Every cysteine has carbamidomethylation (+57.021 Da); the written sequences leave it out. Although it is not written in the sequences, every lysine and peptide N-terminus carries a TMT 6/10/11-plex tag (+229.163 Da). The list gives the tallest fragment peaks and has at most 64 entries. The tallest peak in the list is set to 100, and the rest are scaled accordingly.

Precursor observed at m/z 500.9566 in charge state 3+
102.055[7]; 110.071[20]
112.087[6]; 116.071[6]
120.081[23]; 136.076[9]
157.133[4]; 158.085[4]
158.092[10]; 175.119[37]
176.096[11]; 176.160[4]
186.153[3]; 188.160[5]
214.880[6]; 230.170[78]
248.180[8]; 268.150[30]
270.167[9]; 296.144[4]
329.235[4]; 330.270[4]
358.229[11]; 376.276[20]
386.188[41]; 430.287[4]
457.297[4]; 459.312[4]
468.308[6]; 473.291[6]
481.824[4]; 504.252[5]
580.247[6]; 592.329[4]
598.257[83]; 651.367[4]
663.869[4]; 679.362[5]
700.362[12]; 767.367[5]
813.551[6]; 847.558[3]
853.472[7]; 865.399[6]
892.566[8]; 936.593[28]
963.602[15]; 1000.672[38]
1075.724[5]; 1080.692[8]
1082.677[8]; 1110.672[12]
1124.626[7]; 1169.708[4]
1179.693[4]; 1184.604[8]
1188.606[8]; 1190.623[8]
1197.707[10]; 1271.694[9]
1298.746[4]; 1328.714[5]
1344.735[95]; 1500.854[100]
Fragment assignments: 102.055 is Imm-E; 112.087 is Imm-R-NH3; 120.081 is Imm-F; 158.092 is y1-NH3+; 175.119 is y1+; 230.170 is whole tag; 296.144 is y5-H2O++; 767.367 is y7+; 892.566 is b4+; 963.602 is b5+; 1082.677 is a6+; 1110.672 is b6+; 1124.626 is y8+; 1169.708 is a7+; 1179.693 is b7-H2O+; 1197.707 is b7+; 1500.854 is p+
Peptide call: FKTGAFSER
Chance of being right: 99%
Elemental formula: C63[13C]8H111N15[15N]2O18; Intensity explained: 36%; Bond coverage: 7 of 8; Precursor neutral mass: 1499.848 Da; Residues whose order the peaks leave open: T3-G4

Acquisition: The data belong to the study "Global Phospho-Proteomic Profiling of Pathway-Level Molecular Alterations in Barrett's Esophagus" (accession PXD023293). Sample species: Homo sapiens. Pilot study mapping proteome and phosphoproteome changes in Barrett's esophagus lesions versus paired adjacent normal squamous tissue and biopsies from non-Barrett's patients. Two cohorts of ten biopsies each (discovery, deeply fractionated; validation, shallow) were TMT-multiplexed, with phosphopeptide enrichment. Experimental condition: material: esophageal biopsy; multiplexed: Barrett's esophagus, paired adjacent normal and non-Barrett's control biopsies. The proteins had been digested by trypsin. Recorded on Q Exactive HF-X. Fragment m/z values are singly charged equivalents where a charge could be assigned, and as recorded otherwise.